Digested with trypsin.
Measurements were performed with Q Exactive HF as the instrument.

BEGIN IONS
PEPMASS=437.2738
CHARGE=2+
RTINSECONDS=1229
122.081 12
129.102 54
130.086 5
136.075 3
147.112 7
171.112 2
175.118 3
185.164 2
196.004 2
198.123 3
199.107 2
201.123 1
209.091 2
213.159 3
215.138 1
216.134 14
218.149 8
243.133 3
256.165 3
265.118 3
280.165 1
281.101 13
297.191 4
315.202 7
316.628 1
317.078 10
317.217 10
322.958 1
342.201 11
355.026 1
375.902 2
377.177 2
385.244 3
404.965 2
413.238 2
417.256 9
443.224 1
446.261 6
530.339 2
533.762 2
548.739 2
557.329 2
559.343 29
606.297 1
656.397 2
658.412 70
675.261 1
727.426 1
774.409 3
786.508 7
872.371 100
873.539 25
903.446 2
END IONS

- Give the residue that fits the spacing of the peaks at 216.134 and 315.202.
  The residue matching the gap of 99.068 is valine (V), residue mass 99.068.

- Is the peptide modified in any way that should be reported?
  No, there is none to report.

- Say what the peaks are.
  y1: 147.112
y2: 218.149
y3: 317.217
y4: 446.261
y5: 559.343
y6: 658.412
y7: 786.508
b2: 216.134
b3: 315.202
b5: 557.329
b6: 656.397
y1-H2O: 129.102
y1-NH3: 130.086
y2-NH3: 201.123
y7-NH3^2: 385.244
b2-H2O: 198.123
b2-NH3: 199.107
b3-H2O: 297.191
p: 873.539
int VLE: 342.201
int LEVA: 413.238

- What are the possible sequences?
  #1 SKVLEVAK (near certain)

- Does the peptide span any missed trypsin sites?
  1 left uncut: after K2.